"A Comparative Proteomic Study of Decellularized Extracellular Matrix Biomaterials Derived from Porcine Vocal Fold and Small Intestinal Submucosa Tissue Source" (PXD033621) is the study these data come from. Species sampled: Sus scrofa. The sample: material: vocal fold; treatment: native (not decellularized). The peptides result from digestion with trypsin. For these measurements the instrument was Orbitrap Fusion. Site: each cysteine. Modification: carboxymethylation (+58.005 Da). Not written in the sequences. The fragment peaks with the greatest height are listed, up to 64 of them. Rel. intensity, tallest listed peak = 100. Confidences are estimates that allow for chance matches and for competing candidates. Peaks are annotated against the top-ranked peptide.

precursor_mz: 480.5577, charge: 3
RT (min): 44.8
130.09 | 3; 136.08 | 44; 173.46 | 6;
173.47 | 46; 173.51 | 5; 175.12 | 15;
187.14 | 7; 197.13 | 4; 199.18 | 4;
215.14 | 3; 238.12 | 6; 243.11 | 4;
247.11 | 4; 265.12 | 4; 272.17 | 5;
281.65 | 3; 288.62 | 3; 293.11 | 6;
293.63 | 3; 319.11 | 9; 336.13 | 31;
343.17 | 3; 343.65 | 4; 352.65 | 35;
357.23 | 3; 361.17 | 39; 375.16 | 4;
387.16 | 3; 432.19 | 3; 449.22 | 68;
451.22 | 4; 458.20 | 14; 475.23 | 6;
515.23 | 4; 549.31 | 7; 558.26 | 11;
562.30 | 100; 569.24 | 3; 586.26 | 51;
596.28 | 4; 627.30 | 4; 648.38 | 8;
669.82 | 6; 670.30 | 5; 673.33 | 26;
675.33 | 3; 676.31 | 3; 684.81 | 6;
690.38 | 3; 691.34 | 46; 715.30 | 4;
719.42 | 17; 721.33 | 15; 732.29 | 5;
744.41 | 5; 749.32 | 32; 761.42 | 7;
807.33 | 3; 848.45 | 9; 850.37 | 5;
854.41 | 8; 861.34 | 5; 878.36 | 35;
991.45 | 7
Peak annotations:
175.12  y1+ +R
336.13  y2+ +C
449.22  y3+ +L
562.30  y4+ +L
281.65  y4++
691.34  y5+ +E
854.41  y6+ +Y
627.30  y9++ +RDQ
684.81  y10++ +D
343.17  b3+ +ADR
458.20  b4+ +D
586.26  b5+ +Q
293.63  b5++
749.32  b6+ +Y
375.16  b6++
878.36  b7+ +E
991.45  b8+ +L
319.11  y2-NH3+
432.19  y3-NH3+
673.33  y5-H2O+
676.31  y10-NH3++
569.24  b5-NH3+
732.29  b6-NH3+
861.34  b7-NH3+
558.26  a5+
721.33  a6+
850.37  a7+
265.12  internal-YE-CO
293.11  internal-YE
387.16  internal-DRD
136.08  immonium Y
Likeliest peptide: ADRDQYELLCR
Confidence: confident
Mods: only the fixed ones
Error: +0.1 ppm
Observed mass: 1438.651 Da
Order taken from the database: none